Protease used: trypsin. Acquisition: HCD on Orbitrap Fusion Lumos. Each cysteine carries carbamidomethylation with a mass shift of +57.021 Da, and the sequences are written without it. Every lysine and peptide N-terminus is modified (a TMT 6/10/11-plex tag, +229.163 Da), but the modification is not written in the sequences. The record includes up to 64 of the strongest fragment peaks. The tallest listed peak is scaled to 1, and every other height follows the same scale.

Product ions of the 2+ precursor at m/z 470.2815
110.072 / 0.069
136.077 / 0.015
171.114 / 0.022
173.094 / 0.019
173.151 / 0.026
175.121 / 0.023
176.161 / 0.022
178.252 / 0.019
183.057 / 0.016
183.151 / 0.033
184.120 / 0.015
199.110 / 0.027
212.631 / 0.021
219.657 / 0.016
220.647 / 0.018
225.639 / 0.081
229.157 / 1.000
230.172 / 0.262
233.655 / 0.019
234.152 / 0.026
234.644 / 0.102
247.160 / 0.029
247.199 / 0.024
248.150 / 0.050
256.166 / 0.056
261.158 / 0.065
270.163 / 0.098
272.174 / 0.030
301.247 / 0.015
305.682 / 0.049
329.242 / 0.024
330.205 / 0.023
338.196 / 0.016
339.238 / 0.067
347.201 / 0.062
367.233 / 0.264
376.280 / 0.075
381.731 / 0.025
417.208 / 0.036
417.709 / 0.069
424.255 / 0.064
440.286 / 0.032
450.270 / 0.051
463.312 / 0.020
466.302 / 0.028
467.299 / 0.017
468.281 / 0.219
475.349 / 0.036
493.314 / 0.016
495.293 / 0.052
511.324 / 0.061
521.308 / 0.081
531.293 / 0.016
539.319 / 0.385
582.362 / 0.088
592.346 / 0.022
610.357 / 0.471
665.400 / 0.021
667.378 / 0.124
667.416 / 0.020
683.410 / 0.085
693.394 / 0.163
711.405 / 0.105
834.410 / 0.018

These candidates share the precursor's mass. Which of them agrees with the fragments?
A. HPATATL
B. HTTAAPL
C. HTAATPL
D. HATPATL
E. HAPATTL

C

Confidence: 0.95
Fragment matches: 229.157 [y2]; 330.205 [y3]; 367.233 [b1]; 468.281 [b2]; 539.319 [b3]; 610.357 [b4]; 305.682 [b4^2]; 711.405 [b5]; 450.270 [b2-H2O]; 521.308 [b3-H2O]; 592.346 [b4-H2O]; 693.394 [b5-H2O]; 347.201 [b5-H2O^2]; 339.238 [a1]; 440.286 [a2]; 511.324 [a3]; 582.362 [a4]; 683.410 [a5]; 171.114 [internal TP-CO]; 173.094 [internal TA]; 199.110 [internal TP]; 110.072 [Imm-H]; 230.172 [tag ion]